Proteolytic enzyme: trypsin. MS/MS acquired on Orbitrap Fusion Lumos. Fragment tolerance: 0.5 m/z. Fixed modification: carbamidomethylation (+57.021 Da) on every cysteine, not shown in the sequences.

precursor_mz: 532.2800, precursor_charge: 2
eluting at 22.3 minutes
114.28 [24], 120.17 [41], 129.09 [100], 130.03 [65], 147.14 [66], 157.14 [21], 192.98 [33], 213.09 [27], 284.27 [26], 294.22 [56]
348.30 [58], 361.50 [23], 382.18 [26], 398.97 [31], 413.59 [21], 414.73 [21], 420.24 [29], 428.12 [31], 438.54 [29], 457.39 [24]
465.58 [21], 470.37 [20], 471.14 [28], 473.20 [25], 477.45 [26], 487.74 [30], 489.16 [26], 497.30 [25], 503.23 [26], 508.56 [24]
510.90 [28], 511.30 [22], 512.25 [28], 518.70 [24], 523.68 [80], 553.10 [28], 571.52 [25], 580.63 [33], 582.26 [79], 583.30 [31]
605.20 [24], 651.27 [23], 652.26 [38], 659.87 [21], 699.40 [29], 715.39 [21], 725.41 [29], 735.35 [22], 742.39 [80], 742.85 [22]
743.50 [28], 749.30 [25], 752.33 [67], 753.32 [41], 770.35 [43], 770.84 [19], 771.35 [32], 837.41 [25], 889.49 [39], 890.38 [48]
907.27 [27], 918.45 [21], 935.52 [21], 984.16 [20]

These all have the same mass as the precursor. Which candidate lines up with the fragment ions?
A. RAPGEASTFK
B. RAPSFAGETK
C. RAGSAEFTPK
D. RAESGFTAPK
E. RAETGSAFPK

A

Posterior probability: 99%
What each peak is: a1 = 129.09; precursor-18^2+ = 523.68; b6 = 582.26; b8-18 = 752.33; y1 = 147.14; y2 = 294.22; b8 = 770.35; b8-18 iso1 = 753.32; immonium F = 120.17; b6 iso1 = 583.30; y5 = 553.10; y9 = 907.27; b4 = 382.18; b7-18 = 651.27; b5 = 511.30